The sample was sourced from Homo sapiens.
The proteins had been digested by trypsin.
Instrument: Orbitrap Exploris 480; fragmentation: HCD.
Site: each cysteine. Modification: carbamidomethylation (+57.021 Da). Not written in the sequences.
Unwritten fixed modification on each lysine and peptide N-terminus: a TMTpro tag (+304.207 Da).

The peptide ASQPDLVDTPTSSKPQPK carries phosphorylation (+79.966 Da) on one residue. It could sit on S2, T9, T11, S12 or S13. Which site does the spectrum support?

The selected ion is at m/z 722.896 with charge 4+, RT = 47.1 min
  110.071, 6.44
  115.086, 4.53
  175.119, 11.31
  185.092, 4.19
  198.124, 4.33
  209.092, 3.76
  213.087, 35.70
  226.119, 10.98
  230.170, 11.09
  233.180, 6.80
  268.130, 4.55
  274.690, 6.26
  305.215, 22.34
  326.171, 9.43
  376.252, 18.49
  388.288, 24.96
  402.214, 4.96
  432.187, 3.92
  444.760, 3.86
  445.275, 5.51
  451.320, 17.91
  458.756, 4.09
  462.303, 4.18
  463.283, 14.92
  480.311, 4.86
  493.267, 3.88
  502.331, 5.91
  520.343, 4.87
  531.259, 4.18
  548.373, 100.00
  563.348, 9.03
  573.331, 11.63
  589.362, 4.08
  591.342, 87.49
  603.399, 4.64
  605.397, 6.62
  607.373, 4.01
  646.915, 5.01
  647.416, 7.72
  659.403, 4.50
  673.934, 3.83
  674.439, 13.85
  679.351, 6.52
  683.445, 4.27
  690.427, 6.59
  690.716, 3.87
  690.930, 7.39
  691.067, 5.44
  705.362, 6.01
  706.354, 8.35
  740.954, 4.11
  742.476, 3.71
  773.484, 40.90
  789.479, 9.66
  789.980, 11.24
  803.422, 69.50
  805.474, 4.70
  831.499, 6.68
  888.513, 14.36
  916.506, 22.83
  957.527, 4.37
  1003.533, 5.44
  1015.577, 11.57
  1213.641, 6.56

It is on T9, making the peptide ASQPDLVDT(+79.97)PTSSKPQPK. The signal assigned to y8(2+) at 740.954 and y9(2+) at 789.479 is compatible with T9 and not with T11. y7(2+) at 690.427, y8(2+) at 740.954 and y9(2+) at 789.479: consistent with T9, not with S12. Evidence: y6(2+) at 646.915, y7(2+) at 690.427 and y9(2+) at 789.479. Fits T9. Does not fit S13.

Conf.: 99%
Peak identities:
451.320 y1 +K
548.373 y2 +P
274.690 y2(2+)
773.484 y4 +PQ
603.399 y5(2+) +K
646.915 y6(2+) +S
690.427 y7(2+) +S
740.954 y8(2+) +T
789.479 y9(2+) +P
1213.641 y16(2+)
376.252 b1 +A
463.283 b2 +S
591.342 b3 +Q
803.422 b5 +PD
916.506 b6 +L
1015.577 b7 +V
659.403 y3-17
888.513 y11-98(2+)
445.275 b2-18
573.331 b3-18
563.348 a3
185.092 PD-28 internal
198.124 QP-28 internal
213.087 PD internal
226.119 QP internal
326.171 PDL internal
502.331 SK-18 internal
520.343 SK internal
589.362 SSK-18 internal
607.373 SSK internal
805.474 PTSSK internal
305.215 whole tag
647.416 y6(2+) M+1
690.930 y7(2+) M+1
789.980 y9(2+) M+1